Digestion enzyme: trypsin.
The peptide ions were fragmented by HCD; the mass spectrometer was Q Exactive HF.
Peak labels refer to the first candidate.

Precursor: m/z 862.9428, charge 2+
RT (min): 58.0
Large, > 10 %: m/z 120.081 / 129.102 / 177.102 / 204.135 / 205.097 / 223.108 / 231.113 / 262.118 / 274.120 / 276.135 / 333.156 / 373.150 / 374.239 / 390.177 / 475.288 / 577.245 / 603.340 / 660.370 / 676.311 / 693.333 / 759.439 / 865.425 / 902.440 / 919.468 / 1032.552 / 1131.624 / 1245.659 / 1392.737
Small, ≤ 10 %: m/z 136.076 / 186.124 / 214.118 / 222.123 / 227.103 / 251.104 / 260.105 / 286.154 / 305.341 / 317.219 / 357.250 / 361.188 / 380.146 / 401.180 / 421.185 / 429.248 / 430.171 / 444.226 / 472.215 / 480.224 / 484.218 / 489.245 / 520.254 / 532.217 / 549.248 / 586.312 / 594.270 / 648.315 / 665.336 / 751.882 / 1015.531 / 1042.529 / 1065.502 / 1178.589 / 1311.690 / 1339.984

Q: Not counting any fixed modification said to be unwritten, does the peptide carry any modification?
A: Yes, it carries carbamidomethylation on C8.

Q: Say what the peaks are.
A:
204.135 y2
317.219 y3
374.239 y4
475.288 y5
603.340 y6
660.370 y7
759.439 y8
919.468 y9
1032.552 y10
1131.624 y11
1245.659 y12
1392.737 y13
205.097 b2
333.156 b3
480.224 b4
594.270 b5
693.333 b6
129.102 y1-H2O
186.124 y2-H2O
586.312 y6-NH3
902.440 y9-NH3
1015.531 y10-NH3
577.245 b5-NH3
676.311 b6-NH3
177.102 a2
214.118 NV internal
260.105 C(+57.02)V internal
262.118 FN internal
276.135 FQ internal
361.188 FNV internal
390.177 QFN internal
489.245 QFNV internal
120.081 imm. F

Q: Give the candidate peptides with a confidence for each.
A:
  GFQFNVIC(+57.02)VGQTGLGK (confidence 0.99)

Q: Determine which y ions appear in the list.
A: y2, y3, y4, y5, y6, y7, y8, y9, y10, y11, y12 and y13.

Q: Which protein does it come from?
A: Septin-type G domain-containing protein (VDGE_07169, A0A444SAZ5), residues 33 to 48; it is shared, with other genes numbering 1.

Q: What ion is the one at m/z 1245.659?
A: The signal at m/z 1245.659 is annotated y12: the last 12 residues (NVICVGQTGLGK), charge 1+.

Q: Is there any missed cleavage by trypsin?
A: It has none.